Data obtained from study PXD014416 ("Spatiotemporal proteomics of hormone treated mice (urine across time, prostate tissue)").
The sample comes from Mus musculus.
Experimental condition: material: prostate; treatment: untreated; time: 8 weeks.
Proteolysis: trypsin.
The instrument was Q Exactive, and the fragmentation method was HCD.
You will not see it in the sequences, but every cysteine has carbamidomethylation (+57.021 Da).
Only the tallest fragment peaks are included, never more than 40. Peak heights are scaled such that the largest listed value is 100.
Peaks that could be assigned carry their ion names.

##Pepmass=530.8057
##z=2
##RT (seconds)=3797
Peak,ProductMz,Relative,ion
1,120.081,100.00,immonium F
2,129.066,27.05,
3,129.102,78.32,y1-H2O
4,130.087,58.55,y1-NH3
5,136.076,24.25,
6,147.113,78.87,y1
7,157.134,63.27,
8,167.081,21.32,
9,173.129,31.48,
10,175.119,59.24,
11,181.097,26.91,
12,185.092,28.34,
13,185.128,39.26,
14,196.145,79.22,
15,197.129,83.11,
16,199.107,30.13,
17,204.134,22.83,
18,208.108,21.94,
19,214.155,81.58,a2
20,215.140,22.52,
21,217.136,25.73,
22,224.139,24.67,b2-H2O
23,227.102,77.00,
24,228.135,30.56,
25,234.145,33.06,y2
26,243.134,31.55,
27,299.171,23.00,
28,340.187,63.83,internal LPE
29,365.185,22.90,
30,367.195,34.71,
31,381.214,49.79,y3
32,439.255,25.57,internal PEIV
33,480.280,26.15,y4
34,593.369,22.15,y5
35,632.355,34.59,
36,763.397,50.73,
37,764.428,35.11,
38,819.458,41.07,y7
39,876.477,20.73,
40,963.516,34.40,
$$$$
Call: QLPEIVFSK - almost certain, 99%
Mods: none
Elemental formula: C50H81N11O14
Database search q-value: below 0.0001
Species: Mus musculus
Neutral mass: 1059.597 Da
Order not shown by the fragments: Q1-L2, P3-E4